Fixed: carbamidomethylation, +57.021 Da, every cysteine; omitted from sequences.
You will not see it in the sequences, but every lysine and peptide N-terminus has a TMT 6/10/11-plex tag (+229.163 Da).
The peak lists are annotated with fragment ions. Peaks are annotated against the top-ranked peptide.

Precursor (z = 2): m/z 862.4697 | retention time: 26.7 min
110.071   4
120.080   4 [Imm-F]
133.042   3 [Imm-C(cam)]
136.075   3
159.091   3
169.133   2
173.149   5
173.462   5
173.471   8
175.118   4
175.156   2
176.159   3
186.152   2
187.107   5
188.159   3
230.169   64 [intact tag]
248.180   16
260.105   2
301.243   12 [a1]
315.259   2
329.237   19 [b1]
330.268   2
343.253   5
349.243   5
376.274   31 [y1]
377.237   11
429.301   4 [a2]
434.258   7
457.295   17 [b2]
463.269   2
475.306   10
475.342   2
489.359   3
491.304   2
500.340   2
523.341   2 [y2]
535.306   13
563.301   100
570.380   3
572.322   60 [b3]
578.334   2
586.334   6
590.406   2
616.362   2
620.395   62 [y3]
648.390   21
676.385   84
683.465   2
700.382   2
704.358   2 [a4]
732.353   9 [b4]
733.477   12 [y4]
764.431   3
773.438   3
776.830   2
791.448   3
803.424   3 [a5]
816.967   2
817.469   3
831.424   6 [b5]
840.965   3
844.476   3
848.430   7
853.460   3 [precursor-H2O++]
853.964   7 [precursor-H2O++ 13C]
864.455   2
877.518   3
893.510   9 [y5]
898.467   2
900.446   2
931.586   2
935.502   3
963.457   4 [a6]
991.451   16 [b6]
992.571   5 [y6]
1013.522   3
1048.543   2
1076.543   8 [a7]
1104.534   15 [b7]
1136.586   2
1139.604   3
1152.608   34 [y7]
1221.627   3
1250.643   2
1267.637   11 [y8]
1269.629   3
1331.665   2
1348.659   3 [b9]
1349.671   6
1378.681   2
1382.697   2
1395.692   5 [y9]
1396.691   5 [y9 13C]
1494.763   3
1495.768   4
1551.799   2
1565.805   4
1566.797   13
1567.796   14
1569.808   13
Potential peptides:
  VQN(deam)CVCLPFK (almost certain)
Theoretical neutral mass: 1722.9203 Da
Precursor error: +2.6 ppm
Matched intensity: 47%
Bonds covered: 9 of 9
Source protein: Mannose-1-phosphate guanyltransferase (CTHT_0063970, G0SEJ5)
Residues: 420-429
Neutral mass: 1722.925 Da

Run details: Species sampled: Thermochaetoides thermophila. Experimental condition: strain: CGMCC 3.17990; material: mycelium; medium: CCM medium; time: 3 days growth; temperature: 30, 50 and 55 °C mixed in one TMT set; fraction: 14. The peptides result from digestion with trypsin. Instrument: Q Exactive Plus; fragmentation: HCD.